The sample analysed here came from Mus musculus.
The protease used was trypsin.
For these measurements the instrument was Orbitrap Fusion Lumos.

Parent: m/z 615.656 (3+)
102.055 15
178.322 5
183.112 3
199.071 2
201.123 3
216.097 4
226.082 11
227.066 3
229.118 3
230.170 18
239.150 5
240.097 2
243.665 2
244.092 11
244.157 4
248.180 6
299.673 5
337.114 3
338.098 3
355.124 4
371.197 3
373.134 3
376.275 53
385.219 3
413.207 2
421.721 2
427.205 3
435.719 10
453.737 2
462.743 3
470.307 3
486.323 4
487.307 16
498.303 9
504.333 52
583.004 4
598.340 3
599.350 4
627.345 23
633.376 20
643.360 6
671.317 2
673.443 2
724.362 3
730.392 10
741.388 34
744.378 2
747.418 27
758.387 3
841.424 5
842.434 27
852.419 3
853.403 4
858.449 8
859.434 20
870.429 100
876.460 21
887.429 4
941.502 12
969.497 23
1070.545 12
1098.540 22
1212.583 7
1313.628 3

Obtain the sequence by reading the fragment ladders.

The 3+ precursor at m/z 615.656 corresponds to a neutral mass of 1843.946 Da.

y ions: C-terminus first, starting mass water plus a proton (19.018):
y1 376.275: +357.257 = K(+229.16)
y2 504.333: +128.058 = Q
y3 633.376: +129.043 = E
y4 747.418: +114.042 = N
y5 876.460: +129.042 = E
From the last y ion to the intact peptide (MH+): 968.49 = an open gap

b-ion ladder, read starting at the N-terminus, from a single proton (1.007):
b ion 385.219: +384.212 = an open gap
b ion 498.303: +113.084 = L/I
b ion 627.345: +129.042 = E
b ion 741.388: +114.043 = N
b ion 870.429: +129.041 = E
b ion 969.497: +99.068 = V
b ion 1098.540: +129.043 = E
b ion 1212.583: +114.043 = N
MH+ less water exceeds the last b ion by 614.36, corresponding to an open gap

From these steps alone: {384.212}LENEVENEQK(+229.16). Each L may be isoleucine.

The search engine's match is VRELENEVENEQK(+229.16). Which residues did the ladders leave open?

384.212 Da is VRE, whose residues add up to 384.212.
The peptide's calculated mass is 1843.948 Da.

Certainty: 0.99
Marked peaks:
ion	m/z
y1	376.275
y2	504.333
y3	633.376
y4	747.418
y5	876.460
b3	385.219
b4	498.303
b5	627.345
b6	741.388
b6^2	371.197
b7	870.429
b7^2	435.719
b8	969.497
b9	1098.540
b10	1212.583
b11^2	671.317
y2-H2O	486.323
y2-NH3	487.307
y2-NH3^2	244.157
y4-NH3	730.392
y5-H2O	858.449
y5-NH3	859.434
b2-NH3	239.150
b6-NH3	724.362
b7-H2O	852.419
b7-NH3	853.403
b7-NH3^2	427.205
a4	470.307
a5	599.350
a7	842.434
a8	941.502
a9	1070.545
EV-CO internal	201.123
EN-CO internal	216.097
EN-H2O internal	226.082
EV internal	229.118
EN internal	244.092
ENE-H2O internal	355.124
ENE internal	373.134
imm E	102.055
intact tag	230.170